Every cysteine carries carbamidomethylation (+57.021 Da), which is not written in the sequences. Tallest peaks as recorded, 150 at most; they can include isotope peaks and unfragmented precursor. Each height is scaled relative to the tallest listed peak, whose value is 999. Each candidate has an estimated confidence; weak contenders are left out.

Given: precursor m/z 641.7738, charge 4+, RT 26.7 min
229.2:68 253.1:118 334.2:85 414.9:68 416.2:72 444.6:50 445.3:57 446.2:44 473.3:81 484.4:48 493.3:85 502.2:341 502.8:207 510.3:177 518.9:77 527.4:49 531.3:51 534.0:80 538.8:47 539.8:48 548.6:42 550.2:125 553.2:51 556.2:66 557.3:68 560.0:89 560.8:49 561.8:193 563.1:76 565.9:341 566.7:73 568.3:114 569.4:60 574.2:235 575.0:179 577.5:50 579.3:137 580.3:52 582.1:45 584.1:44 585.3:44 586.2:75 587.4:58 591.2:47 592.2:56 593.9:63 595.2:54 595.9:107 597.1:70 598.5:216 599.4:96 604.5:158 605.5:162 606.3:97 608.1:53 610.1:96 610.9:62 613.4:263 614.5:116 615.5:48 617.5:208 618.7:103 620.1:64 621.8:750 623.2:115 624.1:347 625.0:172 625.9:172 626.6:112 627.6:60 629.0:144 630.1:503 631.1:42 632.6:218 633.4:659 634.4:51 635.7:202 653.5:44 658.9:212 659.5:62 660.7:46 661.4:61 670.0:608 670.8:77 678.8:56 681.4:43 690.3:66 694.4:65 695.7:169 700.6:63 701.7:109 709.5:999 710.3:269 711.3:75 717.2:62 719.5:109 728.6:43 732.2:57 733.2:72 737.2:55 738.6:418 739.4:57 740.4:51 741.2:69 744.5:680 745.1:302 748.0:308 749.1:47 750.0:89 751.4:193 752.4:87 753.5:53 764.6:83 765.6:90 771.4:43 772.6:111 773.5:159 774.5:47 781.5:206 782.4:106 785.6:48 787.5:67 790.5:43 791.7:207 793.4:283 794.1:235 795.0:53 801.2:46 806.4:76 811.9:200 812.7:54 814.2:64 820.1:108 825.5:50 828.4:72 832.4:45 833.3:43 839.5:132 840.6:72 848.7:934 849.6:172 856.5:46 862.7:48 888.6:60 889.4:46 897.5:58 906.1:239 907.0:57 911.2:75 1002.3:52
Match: WM(+15.99)EQYQHQPMADDHGYDAVAR, probability 90% or WMEQYQHQPM(+15.99)ADDHGYDAVAR, probability 5%
PTMs: oxidation on M2
Molecular formula: C110H154N32O36S2
Monoisotopic mass: 2563.0645 Da
Error: +0.6 ppm
Matched intensity: 18%
Observed mass: 2563.066 Da
Order not shown by the fragments: W1-M2, E3-Q4, Q6-H7, P9-A11, D13-H14, A18-R21
Fragment matches under the best match: 709.5 y13++, 744.5 y19+++, 502.2 y9++, 906.1 y16++, 574.2 b4-NH3+ or b8++, 781.5 b12++, 751.4 y7+, 773.5 y14++, 560.0 y10++, 752.4 y7+ 13C, 334.2 b2+, 416.2 y4+, 694.4 y6+, 531.3 y5+, 591.2 b4+

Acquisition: Sample conditions: run type: standard; material: synthetic tryptic peptide pool. These are CID spectra acquired on Orbitrap Fusion ETD. Expect fragment mass errors of up to 0.5 m/z. The sample consists of synthetic peptides.